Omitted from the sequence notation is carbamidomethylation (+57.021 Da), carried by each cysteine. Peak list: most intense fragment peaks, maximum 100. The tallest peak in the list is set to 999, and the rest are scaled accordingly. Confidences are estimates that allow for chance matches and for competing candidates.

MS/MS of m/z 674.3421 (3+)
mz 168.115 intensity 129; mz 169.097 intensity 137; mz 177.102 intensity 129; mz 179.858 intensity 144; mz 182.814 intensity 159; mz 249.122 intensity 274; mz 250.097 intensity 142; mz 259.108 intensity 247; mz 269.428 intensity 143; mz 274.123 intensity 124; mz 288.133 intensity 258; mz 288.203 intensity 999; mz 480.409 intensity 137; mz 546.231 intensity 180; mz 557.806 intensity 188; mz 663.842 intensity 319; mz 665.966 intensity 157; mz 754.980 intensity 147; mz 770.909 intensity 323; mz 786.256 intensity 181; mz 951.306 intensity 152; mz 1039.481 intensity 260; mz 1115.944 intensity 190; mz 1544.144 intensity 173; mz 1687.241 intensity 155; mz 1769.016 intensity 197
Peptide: EFGFTIPDRPIMVDDIR
Conf.: good, 90%
Competing matches: none
Theoretical neutral mass: 2020.0088 Da
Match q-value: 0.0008
Taxon: Sparus aurata
Neutral mass: 2020.004 Da
Ion assignments: 249.122 [a(2)], 259.108 [b(2)-18], 288.203 [y(2)], 557.806 [y(9)^2], 663.842 [y(11)^2], 770.909 [y(13)^2]

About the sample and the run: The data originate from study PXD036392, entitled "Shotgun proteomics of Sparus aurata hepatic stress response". Organism(s): Sparus aurata. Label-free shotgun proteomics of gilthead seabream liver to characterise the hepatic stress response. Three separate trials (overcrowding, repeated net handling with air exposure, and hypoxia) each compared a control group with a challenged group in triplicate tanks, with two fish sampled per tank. enzyme=trypsin. Spectra were acquired on Q Exactive.